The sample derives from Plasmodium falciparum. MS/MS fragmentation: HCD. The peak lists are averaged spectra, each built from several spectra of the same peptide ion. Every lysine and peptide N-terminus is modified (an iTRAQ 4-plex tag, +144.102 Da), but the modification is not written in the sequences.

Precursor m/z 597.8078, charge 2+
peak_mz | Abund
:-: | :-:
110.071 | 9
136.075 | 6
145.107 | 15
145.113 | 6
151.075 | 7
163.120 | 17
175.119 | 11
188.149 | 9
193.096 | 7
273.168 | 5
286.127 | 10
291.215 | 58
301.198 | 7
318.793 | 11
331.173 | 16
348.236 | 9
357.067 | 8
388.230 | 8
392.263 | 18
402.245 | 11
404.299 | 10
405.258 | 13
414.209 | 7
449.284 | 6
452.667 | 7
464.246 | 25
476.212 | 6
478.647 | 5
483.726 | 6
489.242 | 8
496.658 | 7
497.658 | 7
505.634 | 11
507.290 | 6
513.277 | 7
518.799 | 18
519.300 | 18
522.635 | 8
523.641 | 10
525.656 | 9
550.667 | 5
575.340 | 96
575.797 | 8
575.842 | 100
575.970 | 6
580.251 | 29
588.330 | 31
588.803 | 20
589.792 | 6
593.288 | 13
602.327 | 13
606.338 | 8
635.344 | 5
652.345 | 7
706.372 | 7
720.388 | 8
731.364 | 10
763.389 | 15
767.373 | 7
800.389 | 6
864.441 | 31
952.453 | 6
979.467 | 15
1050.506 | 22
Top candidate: ADTGLETSTR
Estimated confidence: secure, 99%
PTMs: only the fixed ones | Calculated monoisotopic mass: 1193.6010 Da | Residues whose order the peaks leave open: T7-T9
Annotation: 864.44 -> y8+; 464.25 -> y4+; 588.80 -> parent-H2O++; 331.17 -> b2+; 145.11 -> cleaved tag; 979.47 -> y9+; 763.39 -> y7+; 602.33 -> b5+; 593.29 -> y5+; 175.12 -> y1+; 731.36 -> b6+; 188.15 -> a1+; 489.24 -> b4+; 414.21 -> b3-H2O+; 706.37 -> y6+